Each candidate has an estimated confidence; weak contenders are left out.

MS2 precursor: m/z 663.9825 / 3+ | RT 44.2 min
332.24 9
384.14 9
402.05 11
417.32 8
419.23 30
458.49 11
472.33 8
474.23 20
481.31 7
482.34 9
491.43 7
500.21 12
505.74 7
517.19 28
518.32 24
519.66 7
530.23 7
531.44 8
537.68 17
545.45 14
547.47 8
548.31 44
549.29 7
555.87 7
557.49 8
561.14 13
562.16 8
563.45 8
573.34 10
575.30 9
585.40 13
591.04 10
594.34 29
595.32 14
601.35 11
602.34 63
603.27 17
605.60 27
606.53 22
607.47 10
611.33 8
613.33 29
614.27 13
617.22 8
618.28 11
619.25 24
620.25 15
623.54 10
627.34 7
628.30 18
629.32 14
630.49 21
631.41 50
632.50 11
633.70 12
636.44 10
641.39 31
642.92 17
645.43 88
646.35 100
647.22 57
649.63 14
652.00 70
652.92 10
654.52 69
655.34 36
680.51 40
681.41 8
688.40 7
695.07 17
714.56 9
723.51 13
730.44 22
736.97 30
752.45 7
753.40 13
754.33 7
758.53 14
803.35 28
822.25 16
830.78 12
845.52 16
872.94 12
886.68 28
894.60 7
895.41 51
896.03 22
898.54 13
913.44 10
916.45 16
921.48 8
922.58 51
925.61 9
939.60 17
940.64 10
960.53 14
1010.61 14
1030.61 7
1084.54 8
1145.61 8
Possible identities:
* TVESTLGDLNDDQGANNVK: secure, 99%
Mods: none
Chemical formula: C80H132N24O35
Calculated mass: 1988.9287 Da
Error: -1.5 ppm
Bond coverage: 15 of 18
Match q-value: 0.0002
Taxon: Haloferax volcanii
Neutral mass: 1988.926 Da
Order taken from the database: T1-V2, E3-S4
Identified fragments: 417.32 (b4), 474.23 (y4), 545.45 (y5), 573.34 (b11++), 594.34 (y11++), 602.34 (y6), 603.27 (y6 iso1), 613.33 (b6-H2O), 614.27 (b6-H2O iso1), 631.41 (b6), 632.50 (b6 iso1), 652.00 (y12++), 680.51 (y13++), 688.40 (b7), 695.07 (b13++), 723.51 (b14++), 730.44 (y7), 736.97 (y14++), 803.35 (b8), 845.52 (y8), 872.94 (b17++), 895.41 (y17++), 898.54 (b9-H2O), 916.45 (b9), 922.58 (b18++), 960.53 (y9), 1030.61 (b10), 1145.61 (b11)

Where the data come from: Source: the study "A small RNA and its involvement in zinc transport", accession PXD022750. Taxonomy: Haloferax volcanii. Sample conditions: strain: H66; genotype: wild type; material: cells; extract: cytosolic fraction; medium: Hv-Ca medium with uracil; time: exponential phase (OD650 0.6-0.74). Digestion protease: trypsin. Acquisition details: instrument LTQ Orbitrap Velos, fragmentation CID. Fragments were measured at unit resolution, so match them within 0.5 m/z.